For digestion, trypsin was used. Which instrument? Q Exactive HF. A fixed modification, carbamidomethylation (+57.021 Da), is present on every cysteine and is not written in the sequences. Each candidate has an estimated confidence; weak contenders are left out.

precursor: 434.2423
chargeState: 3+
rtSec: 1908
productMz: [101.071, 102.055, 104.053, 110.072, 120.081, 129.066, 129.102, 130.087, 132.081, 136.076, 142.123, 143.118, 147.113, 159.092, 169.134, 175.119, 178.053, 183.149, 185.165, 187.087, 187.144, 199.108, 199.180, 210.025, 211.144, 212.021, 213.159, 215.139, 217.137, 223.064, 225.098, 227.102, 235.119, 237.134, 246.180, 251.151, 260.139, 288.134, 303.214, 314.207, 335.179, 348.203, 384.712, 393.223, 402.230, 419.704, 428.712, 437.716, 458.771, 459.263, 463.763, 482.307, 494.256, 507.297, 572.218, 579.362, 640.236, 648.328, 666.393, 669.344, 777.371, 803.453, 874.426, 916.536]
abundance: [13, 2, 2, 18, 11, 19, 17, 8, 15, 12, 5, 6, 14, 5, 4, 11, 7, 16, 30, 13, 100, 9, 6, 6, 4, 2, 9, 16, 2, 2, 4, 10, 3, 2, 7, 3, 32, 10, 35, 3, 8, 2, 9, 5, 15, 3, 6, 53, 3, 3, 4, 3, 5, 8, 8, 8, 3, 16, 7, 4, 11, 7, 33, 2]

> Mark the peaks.
  110.072 Imm-H
  129.102 y1-H2O
  130.087 y1-NH3
  147.113 y1
  159.092 Imm-W
  246.180 y2
  260.139 a2
  288.134 b2
  348.203 int(PLH)
  393.223 y7-H2O++
  402.230 y7++
  458.771 y8++
  482.307 y4
  507.297 y9++
  579.362 y5
  666.393 y6
  669.344 int(PLHSPH)
  803.453 y7
  916.536 y8

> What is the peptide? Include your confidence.
TWPLHSPHVVK - 99%
Likely co-fragmented peptide: TIVLPETEDKR (3+, m/z 434.24): y1 175.119, b2 215.139, y2 303.214, b3 314.207, y5 648.328, y6 777.371, y7 874.426